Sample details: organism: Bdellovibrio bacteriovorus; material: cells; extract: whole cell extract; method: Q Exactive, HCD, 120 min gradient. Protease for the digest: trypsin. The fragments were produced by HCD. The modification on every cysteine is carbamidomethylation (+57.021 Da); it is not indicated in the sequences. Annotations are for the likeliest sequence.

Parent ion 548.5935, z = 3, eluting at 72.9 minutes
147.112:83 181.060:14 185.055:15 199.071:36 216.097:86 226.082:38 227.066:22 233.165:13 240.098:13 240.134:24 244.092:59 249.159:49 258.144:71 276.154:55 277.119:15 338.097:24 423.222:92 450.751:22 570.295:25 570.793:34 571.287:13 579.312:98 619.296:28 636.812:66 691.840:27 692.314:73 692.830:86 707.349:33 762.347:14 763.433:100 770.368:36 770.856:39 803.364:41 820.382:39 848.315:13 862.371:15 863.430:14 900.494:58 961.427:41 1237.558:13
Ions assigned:
147.11: y1+
276.15: y2+
423.22: y3+
579.31: y5+
763.43: y7+
900.49: y8+
450.75: y8++
636.81: y11++
244.09: b2+
258.14: y2-H2O+
570.30: y10-H2O++
691.84: y12-H2O++
226.08: b2-H2O+
227.07: b2-NH3+
216.10: a2+
277.12: FE internal
570.79: y10-H2O++ M+1
Candidate: NEQDQEHALGVFEK, almost certain, 99%
Molecular formula: C70H106N20O26
Monoisotopic mass: 1642.7587 Da
Precursor mass error: -0.0 ppm
Backbone bonds with an ion: 8 of 13
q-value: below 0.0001
Observed mass: 1642.759 Da
Order not shown by the fragments: N1-E2, D4-E6, A8-L9, G10-V11